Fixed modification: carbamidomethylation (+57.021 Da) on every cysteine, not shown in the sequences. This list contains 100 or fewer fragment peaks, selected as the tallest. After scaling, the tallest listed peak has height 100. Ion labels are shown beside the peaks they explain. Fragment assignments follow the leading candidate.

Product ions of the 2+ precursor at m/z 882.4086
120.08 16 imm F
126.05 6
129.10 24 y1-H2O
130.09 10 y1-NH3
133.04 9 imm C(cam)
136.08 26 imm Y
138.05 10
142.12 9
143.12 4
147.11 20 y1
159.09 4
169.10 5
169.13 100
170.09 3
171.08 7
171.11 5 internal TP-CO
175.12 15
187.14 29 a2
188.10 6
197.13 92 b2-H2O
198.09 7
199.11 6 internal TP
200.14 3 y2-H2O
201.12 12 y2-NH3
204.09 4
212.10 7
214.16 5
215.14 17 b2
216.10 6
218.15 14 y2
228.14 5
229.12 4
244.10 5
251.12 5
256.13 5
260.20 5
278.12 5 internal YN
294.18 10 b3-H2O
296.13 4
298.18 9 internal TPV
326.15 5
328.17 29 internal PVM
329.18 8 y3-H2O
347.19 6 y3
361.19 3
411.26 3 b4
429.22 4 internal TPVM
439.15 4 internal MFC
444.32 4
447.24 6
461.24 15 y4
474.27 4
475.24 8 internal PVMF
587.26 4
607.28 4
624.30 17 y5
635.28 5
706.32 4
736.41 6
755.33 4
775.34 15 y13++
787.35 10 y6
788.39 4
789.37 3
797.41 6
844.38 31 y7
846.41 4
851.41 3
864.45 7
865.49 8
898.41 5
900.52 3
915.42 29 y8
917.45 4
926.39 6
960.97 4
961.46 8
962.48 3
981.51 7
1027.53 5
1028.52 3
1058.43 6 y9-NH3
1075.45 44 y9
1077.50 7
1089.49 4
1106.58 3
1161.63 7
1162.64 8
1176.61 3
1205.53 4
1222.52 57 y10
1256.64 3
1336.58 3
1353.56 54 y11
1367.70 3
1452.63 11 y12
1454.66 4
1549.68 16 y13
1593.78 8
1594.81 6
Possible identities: {"ITPVMFCAGYYNEAK": "very strong, 99%"}
Modifications: only the fixed ones | Molecular formula: C80H118N18O23S2 | Monoisotopic mass: 1762.8059 Da | Share of listed intensity explained: 61% | Source protein: Coagulation factor IX (f9a, A0A8P4GQN2) | Protein positions: 433-447 | Species: Dicentrarchus labrax | Precursor neutral mass: 1762.803 Da

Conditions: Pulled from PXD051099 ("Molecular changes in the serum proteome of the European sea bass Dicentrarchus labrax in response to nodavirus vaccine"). The biological source of the sample is Dicentrarchus labrax. Experimental condition: material: blood serum. The digesting enzyme was trypsin. What were the spectra measured on? Orbitrap Exploris 480.